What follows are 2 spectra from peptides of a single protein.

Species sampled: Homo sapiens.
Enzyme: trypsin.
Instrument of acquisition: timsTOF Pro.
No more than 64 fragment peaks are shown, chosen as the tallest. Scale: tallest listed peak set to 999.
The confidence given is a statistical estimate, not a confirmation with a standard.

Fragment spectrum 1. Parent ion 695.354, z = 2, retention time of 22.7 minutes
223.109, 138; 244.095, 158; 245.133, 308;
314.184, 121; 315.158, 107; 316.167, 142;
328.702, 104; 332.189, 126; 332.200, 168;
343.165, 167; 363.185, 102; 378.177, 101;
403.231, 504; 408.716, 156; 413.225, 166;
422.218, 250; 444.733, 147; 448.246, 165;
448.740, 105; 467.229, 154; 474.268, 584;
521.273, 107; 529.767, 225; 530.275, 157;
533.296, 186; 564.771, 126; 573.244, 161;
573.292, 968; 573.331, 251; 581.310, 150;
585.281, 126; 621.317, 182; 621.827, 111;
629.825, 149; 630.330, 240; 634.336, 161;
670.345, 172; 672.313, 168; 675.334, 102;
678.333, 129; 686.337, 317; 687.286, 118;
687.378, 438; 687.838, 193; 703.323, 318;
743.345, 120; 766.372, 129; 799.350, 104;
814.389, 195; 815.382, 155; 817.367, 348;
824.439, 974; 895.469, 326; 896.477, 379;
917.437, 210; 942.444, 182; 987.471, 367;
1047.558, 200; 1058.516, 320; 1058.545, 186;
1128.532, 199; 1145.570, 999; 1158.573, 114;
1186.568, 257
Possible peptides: {"MISYAHNVAAQGK": "99%"}
Assigned peaks:
223.109, 138 <unassigned>; 244.095, 158 <unassigned>; 245.133, 308 <b(2)>;
314.184, 121 <y(3)-H2O>; 315.158, 107 <unassigned>; 316.167, 142 <unassigned>;
328.702, 104 <unassigned>; 332.189, 126 <y(3)>; 332.200, 168 <unassigned>;
343.165, 167 <b(6)-H2O^2>; 363.185, 102 <unassigned>; 378.177, 101 <unassigned>;
403.231, 504 <y(4)>; 408.716, 156 <unassigned>; 413.225, 166 <unassigned>;
422.218, 250 <int. AHNV>; 444.733, 147 <unassigned>; 448.246, 165 <y(9)^2>;
448.740, 105 <unassigned>; 467.229, 154 <unassigned>; 474.268, 584 <y(5)>;
521.273, 107 <unassigned>; 529.767, 225 <b(10)^2>; 530.275, 157 <unassigned>;
533.296, 186 <unassigned>; 564.771, 126 <y(11)-NH3^2>; 573.244, 161 <unassigned>;
573.292, 968 <y(11)^2>; 573.331, 251 <y(6)>; 581.310, 150 <unassigned>;
585.281, 126 <b(11)-NH3^2>; 621.317, 182 <y(12)-NH3^2>; 621.827, 111 <unassigned>;
629.825, 149 <y(12)^2>; 630.330, 240 <unassigned>; 634.336, 161 <unassigned>;
670.345, 172 <y(7)-NH3>; 672.313, 168 <unassigned>; 675.334, 102 <a(6)>;
678.333, 129 <unassigned>; 686.337, 317 <prec-H2O^2>; 687.286, 118 <unassigned>;
687.378, 438 <y(7)>; 687.838, 193 <unassigned>; 703.323, 318 <b(6)>;
743.345, 120 <unassigned>; 766.372, 129 <unassigned>; 799.350, 104 <b(7)-H2O>;
814.389, 195 <unassigned>; 815.382, 155 <unassigned>; 817.367, 348 <b(7)>;
824.439, 974 <y(8)>; 895.469, 326 <y(9)>; 896.477, 379 <unassigned>;
917.437, 210 <unassigned>; 942.444, 182 <unassigned>; 987.471, 367 <b(9)>;
1047.558, 200 <unassigned>; 1058.516, 320 <b(10)>; 1058.545, 186 <y(10)>;
1128.532, 199 <y(11)-NH3>; 1145.570, 999 <y(11)>; 1158.573, 114 <a(11)>;
1186.568, 257 <b(11)>

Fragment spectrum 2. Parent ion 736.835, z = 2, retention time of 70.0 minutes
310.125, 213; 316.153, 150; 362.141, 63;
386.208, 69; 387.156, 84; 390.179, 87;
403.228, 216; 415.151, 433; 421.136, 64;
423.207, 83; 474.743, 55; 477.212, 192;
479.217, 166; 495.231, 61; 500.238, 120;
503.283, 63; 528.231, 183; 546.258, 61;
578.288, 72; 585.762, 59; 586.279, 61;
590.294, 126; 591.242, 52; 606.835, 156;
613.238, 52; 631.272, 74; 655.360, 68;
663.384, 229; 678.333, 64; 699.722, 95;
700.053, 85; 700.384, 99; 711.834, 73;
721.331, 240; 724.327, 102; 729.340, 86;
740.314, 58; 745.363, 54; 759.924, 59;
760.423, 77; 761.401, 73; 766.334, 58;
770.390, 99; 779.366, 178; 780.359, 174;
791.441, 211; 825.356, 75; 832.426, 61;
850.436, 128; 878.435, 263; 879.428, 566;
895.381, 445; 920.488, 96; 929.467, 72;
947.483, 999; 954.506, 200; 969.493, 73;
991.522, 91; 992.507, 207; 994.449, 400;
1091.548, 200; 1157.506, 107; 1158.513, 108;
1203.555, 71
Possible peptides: {"SDIYVC[+71.0371]MISYAH": "99%"}
Assigned peaks:
310.125, 213 <unassigned>; 316.153, 150 <b(3)>; 362.141, 63 <unassigned>;
386.208, 69 <unassigned>; 387.156, 84 <unassigned>; 390.179, 87 <y(3)>;
403.228, 216 <unassigned>; 415.151, 433 <unassigned>; 421.136, 64 <unassigned>;
423.207, 83 <unassigned>; 474.743, 55 <unassigned>; 477.212, 192 <y(4)>;
479.217, 166 <b(4)>; 495.231, 61 <int. MISY>; 500.238, 120 <unassigned>;
503.283, 63 <unassigned>; 528.231, 183 <unassigned>; 546.258, 61 <unassigned>;
578.288, 72 <b(5)>; 585.762, 59 <unassigned>; 586.279, 61 <unassigned>;
590.294, 126 <y(5)>; 591.242, 52 <unassigned>; 606.835, 156 <unassigned>;
613.238, 52 <unassigned>; 631.272, 74 <unassigned>; 655.360, 68 <unassigned>;
663.384, 229 <unassigned>; 678.333, 64 <unassigned>; 699.722, 95 <unassigned>;
700.053, 85 <unassigned>; 700.384, 99 <unassigned>; 711.834, 73 <unassigned>;
721.331, 240 <y(6)>; 724.327, 102 <unassigned>; 729.340, 86 <unassigned>;
740.314, 58 <unassigned>; 745.363, 54 <unassigned>; 759.924, 59 <unassigned>;
760.423, 77 <unassigned>; 761.401, 73 <unassigned>; 766.334, 58 <unassigned>;
770.390, 99 <unassigned>; 779.366, 178 <unassigned>; 780.359, 174 <unassigned>;
791.441, 211 <unassigned>; 825.356, 75 <unassigned>; 832.426, 61 <unassigned>;
850.436, 128 <unassigned>; 878.435, 263 <unassigned>; 879.428, 566 <unassigned>;
895.381, 445 <y(7)>; 920.488, 96 <unassigned>; 929.467, 72 <unassigned>;
947.483, 999 <unassigned>; 954.506, 200 <unassigned>; 969.493, 73 <unassigned>;
991.522, 91 <unassigned>; 992.507, 207 <unassigned>; 994.449, 400 <y(8)>;
1091.548, 200 <unassigned>; 1157.506, 107 <y(9)>; 1158.513, 108 <y(9)+i>;
1203.555, 71 <unassigned>

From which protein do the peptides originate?
Rab GDP dissociation inhibitor alpha (GDI1, P31150).

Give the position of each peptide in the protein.
SDIYVCMISYAH (330-341), MISYAHNVAAQGK (336-348).

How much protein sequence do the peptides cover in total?
Sequence coverage is 4% (19 of 447 residues).